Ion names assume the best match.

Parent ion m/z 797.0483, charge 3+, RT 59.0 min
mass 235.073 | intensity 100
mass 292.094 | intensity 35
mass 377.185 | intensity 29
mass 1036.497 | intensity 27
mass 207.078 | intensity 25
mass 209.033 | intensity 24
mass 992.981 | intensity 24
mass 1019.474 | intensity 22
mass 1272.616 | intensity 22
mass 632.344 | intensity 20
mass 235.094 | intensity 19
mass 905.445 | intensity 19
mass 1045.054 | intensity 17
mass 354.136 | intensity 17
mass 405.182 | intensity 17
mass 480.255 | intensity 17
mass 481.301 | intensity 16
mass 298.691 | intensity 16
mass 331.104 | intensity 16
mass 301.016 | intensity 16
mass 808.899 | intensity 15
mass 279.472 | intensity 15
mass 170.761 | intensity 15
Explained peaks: 632.344: y6, 905.445: y9, 1036.497: y10, 1272.616: y12, 992.981: y21^2+, 235.073: b2, 292.094: b3, 405.182: b4, 1019.474: y10-NH3, 207.078: a2, 377.185: a4
Top hit: M[Oxidation]SGLGGQGAVTAAHVMAMAANKDGK
Est. probability: 90%
Formula: C97H165N31O33S3
Calculated monoisotopic mass: 2388.1348 Da
Precursor error: -4.9 ppm
Intensity explained: 62%
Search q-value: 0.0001
Protein: Pyruvate:ferredoxin oxidoreductase gamma subunit (porC, A0A0K2G9G6)
Position in protein: 10-34

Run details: Organism of origin: Nitrospira moscoviensis. Conditions of this sample: run type: fraction series; strain: M-1; genome: NZ_CP011801.1; material: cells; medium: NOB mineral salts medium with nitrite; setting: membrane bioreactor, steady state; extract: soluble protein fraction, high pH reversed-phase fractionated; fraction: high pH fraction 7. Protease used: trypsin. The data come from Q Exactive.